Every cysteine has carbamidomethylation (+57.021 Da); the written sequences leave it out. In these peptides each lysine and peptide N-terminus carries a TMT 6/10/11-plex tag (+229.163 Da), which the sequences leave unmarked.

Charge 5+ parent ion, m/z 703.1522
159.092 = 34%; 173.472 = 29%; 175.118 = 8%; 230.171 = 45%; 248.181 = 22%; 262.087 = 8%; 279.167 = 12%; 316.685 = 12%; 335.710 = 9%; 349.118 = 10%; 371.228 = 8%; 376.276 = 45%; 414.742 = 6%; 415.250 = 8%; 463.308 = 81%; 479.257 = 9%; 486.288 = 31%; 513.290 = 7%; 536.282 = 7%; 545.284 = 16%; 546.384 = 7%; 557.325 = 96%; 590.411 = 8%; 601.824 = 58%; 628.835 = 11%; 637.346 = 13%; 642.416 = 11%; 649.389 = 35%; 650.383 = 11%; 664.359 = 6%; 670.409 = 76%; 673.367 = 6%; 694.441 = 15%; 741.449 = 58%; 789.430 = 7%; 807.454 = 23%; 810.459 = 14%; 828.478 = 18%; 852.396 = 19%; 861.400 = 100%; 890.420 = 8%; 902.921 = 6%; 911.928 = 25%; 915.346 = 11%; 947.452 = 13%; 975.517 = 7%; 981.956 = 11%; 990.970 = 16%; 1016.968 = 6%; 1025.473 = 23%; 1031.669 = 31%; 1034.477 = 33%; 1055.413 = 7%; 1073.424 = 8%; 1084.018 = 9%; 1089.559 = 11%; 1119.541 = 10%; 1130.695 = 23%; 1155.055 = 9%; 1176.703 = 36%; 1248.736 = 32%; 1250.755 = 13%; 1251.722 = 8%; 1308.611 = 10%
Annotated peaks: 159.09 = imm. W, 230.17 = whole tag, 262.09 = internal M[Oxidation]N, 316.69 = y3-NH3++, 349.12 = internal SM[Oxidation]N, 376.28 = y1, 415.25 = b2, 463.31 = y2, 486.29 = b3, 557.33 = b4, 642.42 = a5, 649.39 = y3, 670.41 = b5, 741.45 = b6, 807.45 = y5, 828.48 = b7, 852.40 = y12-H2O++, 861.40 = y12++, 902.92 = y13-H2O++, 911.93 = y13++, 947.45 = y14++, 975.52 = b8, 981.96 = y15-H2O++, 990.97 = y15++, 1025.47 = y16-H2O++, 1034.48 = y16++, 1084.02 = y17++, 1089.56 = b9, 1119.54 = y18++, 1155.06 = y19++, 1308.61 = y9
Proposed sequence: GQAAIASM[Oxidation]NLAAVSSATPCRPCEDGTWSK at M+1
Conf.: 99%
Calculated monoisotopic mass: 3509.7107 Da
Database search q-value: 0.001
Protein match: Tyrosine-protein kinase ephrin type A/B receptor-like domain-containing protein (CHLRE_16g650600v5, A8J9H7)
Protein's organism: Chlamydomonas reinhardtii

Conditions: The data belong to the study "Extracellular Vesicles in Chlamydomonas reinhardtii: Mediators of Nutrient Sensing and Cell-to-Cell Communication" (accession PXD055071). Organism(s): Chlamydomonas reinhardtii. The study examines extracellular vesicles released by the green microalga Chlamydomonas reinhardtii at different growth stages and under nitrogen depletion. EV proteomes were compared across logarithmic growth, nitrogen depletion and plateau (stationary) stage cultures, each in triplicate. Conditions of this sample: material: extracellular vesicles from culture medium. Peptides were produced with trypsin as the protease. Tandem mass spectra were obtained on Orbitrap Fusion by means of HCD fragmentation.